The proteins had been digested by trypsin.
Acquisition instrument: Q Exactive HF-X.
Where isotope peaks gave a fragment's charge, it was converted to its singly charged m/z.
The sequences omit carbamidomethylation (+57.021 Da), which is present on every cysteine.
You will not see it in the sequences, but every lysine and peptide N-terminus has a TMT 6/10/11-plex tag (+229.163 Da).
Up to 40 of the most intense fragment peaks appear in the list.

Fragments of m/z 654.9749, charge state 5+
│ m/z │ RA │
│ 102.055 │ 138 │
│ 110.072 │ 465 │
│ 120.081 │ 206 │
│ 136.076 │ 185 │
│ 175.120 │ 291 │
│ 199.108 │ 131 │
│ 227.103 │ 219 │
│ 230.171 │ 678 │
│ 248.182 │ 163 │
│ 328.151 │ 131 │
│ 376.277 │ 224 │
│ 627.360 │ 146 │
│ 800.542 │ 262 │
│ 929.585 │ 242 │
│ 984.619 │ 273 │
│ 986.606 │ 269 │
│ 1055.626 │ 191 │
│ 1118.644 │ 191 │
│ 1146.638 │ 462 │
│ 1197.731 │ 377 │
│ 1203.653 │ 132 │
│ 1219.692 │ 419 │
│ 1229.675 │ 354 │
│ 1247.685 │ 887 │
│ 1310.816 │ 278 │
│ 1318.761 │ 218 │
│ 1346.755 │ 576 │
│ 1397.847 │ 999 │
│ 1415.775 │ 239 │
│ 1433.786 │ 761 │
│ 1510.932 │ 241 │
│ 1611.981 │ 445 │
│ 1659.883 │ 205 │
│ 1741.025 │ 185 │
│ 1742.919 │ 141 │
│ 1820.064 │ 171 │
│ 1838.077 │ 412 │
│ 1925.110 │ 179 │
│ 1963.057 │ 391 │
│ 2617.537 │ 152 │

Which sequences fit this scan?
1) NVKEGCTVSPETISLNVKGPGLQR | 99%

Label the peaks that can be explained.
102.055 immonium E | 175.120 y1 | 199.108 internal-PE-CO | 227.103 internal-PE | 230.171 whole tag | 328.151 internal-PET | 627.360 y6 | 800.542 b3 | 929.585 b4 | 984.619 y7 | 986.606 b5 | 1118.644 a6 | 1146.638 b6 | 1197.731 y9 | 1219.692 a7 | 1229.675 b7-H2O | 1247.685 b7 | 1310.816 y10 | 1318.761 a8 | 1346.755 b8 | 1397.847 y11 | 1415.775 b9-H2O | 1433.786 b9 | 1510.932 y12 | 1611.981 y13 | 1659.883 b11 | 1741.025 y14 | 1742.919 b12-H2O | 1820.064 y15-H2O | 1838.077 y15 | 1925.110 y16

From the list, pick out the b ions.
b3, b4, b5, b6, b7, b8, b9 and b11.